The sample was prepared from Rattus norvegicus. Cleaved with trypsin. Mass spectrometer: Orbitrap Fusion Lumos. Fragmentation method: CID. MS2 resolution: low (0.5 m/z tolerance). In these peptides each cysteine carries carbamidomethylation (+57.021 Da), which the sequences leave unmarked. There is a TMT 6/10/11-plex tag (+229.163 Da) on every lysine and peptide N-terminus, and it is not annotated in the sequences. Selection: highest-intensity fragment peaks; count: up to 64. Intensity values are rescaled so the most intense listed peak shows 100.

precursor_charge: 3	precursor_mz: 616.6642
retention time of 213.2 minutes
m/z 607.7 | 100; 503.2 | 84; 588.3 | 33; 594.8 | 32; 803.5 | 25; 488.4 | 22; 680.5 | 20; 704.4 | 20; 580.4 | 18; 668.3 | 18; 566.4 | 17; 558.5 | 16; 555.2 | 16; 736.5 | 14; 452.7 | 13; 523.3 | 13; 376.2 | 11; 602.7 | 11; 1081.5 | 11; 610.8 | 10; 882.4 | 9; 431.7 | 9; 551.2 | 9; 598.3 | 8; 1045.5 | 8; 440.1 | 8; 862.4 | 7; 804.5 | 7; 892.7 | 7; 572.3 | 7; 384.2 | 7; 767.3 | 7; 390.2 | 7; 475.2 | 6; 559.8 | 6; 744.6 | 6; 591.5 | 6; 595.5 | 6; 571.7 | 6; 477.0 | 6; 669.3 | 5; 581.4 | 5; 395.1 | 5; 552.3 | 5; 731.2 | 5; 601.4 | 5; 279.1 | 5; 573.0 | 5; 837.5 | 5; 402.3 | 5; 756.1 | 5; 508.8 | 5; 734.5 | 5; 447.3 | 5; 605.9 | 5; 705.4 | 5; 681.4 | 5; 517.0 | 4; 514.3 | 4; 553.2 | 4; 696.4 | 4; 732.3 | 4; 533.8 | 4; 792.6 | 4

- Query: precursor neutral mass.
  1846.971 Da; that is (m/z − 1.00728) times 3.

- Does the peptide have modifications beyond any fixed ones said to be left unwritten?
  No modifications to list.

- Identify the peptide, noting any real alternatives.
  VDFLVYDVLDQHR
Est. probability: 99%

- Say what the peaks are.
  y6^2 at 384.2, y3 at 440.1, y8^2 at 523.3, y4 at 555.2, y9^2 at 573.0, prec-18^3 at 610.8, y5 at 668.3, y5 M+1 at 669.3, b4 at 704.4, b4 M+1 at 705.4, y6 at 767.3, b5 at 803.5, b5 M+1 at 804.5, b12^2 at 837.5, y7 at 882.4, y8 at 1045.5, b7 at 1081.5

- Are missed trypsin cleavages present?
  Count: 0.

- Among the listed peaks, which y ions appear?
  y3, y4, y5, y6, y7, y8 and y9.

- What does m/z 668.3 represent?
  m/z 668.3 is y5: the last 5 residues (LDQHR), charge 1+.